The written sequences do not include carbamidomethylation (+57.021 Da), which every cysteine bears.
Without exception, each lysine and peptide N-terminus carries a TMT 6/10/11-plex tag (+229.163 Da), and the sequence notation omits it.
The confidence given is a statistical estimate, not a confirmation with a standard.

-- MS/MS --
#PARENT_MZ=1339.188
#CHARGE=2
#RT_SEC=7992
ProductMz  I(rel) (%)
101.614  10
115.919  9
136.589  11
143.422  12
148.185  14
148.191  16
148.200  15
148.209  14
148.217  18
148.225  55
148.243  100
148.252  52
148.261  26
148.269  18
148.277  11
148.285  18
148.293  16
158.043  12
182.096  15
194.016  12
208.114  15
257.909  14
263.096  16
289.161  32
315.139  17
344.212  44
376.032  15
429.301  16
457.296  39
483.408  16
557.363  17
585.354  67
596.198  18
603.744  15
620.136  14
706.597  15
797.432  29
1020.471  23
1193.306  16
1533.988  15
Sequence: NLQPDTPYTVTVVPVYAEGDGGR
Match probability: 90%
PTMs: only the fixed ones
Theoretical neutral mass: 2676.3598 Da
Bonds covered: 6 of 22
Observed mass: 2676.361 Da
Annotated peaks:
y3	289.161
b1	344.212
a2	429.301
b2	457.296
a3	557.363
b3	585.354
b5	797.432
y10	1020.471

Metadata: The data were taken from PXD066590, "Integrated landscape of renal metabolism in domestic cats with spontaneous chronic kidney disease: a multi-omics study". The biological material was derived from Felis catus. The sample: material: kidney cortex. The protease used was trypsin. Note that the instrument was Orbitrap Fusion Lumos.